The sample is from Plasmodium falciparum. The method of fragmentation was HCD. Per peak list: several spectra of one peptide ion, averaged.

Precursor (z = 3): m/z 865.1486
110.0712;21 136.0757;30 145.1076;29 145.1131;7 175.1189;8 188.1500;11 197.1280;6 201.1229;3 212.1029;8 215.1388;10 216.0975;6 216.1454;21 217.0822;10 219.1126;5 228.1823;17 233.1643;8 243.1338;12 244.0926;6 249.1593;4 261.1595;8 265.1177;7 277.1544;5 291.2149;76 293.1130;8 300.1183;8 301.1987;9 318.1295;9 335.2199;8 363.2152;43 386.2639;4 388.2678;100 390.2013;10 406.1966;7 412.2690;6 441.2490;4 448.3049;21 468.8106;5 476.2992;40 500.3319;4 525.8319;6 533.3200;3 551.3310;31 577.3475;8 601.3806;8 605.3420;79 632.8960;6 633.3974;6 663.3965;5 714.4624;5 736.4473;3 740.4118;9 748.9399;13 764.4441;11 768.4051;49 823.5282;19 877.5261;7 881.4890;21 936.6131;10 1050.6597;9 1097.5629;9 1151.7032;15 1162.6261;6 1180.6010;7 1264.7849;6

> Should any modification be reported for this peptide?
Yes, the peptide carries an iTRAQ 4-plex tag on the N-terminus, an iTRAQ 4-plex tag on K15 and an iTRAQ 4-plex tag on K18.

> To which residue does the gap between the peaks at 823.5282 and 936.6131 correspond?
A residue mass of 113.0841, that of leucine or isoleucine (L/I), matches the observed gap of 113.0849.

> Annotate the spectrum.
m/z 136.0757: imm Y
m/z 145.1076: cleaved tag
m/z 188.1500: a1
m/z 197.1280: int. LT-H2O
m/z 215.1388: int. LT
m/z 216.0975: int. TN
m/z 216.1454: b1
m/z 217.0822: int. TD
m/z 233.1643: int. FL-CO
m/z 243.1338: int. LE
m/z 249.1593: int. YL-CO
m/z 261.1595: int. FL
m/z 265.1177: int. EY-CO
m/z 277.1544: int. YL
m/z 291.2149: y1
m/z 293.1130: int. EY
m/z 300.1183: int. TDT-H2O
m/z 318.1295: int. TDT
m/z 335.2199: a2
m/z 363.2152: b2
m/z 388.2678: y2
m/z 390.2013: int. FLE
m/z 406.1966: int. LEY
m/z 412.2690: y4²⁺
m/z 448.3049: a3
m/z 468.8106: y5²⁺
m/z 476.2992: b3
m/z 500.3319: int. NLK[iTRAQ4plex]
m/z 525.8319: y6²⁺
m/z 533.3200: y3-H2O
m/z 551.3310: y3
m/z 577.3475: a4
m/z 601.3806: int. TNLK[iTRAQ4plex]
m/z 605.3420: b4
m/z 632.8960: y8²⁺
m/z 633.3974: y8²⁺ M+1
m/z 663.3965: int. NLK[iTRAQ4plex]Y
m/z 740.4118: a5
m/z 748.9399: y10²⁺
m/z 768.4051: b5
m/z 823.5282: y4
m/z 881.4890: b6
m/z 936.6131: y5
m/z 1050.6597: y6
m/z 1097.5629: b8
m/z 1151.7032: y7
m/z 1180.6010: b9-H2O
m/z 1264.7849: y8

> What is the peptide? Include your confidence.
[iTRAQ4plex]-AFLEYLTDTMLTNLK[iTRAQ4plex]YPK[iTRAQ4plex] - 0.99

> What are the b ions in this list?
b1, b2, b3, b4, b5, b6 and b8.

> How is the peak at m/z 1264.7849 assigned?
The peak at m/z 1264.7849 is assigned to y8, which represents the last 8 residues (LTNLKYPK), charge 1+.

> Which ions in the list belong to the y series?
y1, y2, y3, y4, y5, y6, y7, y8 and y10.